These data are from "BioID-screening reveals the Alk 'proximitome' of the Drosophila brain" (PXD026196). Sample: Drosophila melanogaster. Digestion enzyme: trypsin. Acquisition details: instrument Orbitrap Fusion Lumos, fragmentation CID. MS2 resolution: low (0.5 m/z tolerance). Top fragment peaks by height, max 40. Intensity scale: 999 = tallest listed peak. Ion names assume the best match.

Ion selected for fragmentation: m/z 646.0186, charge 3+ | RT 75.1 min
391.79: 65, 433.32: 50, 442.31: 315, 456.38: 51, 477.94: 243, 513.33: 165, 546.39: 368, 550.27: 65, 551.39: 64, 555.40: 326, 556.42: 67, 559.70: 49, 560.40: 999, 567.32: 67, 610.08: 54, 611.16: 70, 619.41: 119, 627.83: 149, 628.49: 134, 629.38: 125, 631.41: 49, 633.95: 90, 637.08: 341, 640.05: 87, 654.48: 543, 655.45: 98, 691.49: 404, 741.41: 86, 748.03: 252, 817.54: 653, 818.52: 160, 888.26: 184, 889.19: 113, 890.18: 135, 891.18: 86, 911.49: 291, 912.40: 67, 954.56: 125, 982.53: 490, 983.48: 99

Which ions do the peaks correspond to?
442.31 y4, 555.40 y5, 654.48 y6, 817.54 y7, 954.56 y8, 477.94 y8 2+, 513.33 y9 2+, 433.32 b1, 619.41 b2, 391.79 b3 2+, 911.49 b4, 982.53 b5, 560.40 b6 2+, 691.49 b8 2+, 748.03 b9 2+, 640.05 precursor-H2O 3+, 556.42 y5 M+1, 655.45 y6 M+1, 818.52 y7 M+1, 912.40 b4 M+1, 983.48 b5 M+1

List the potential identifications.
[TMTpro]-QWYEAHYVLPLGR 99%

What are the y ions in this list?
y4, y5, y6, y7, y8 and y9.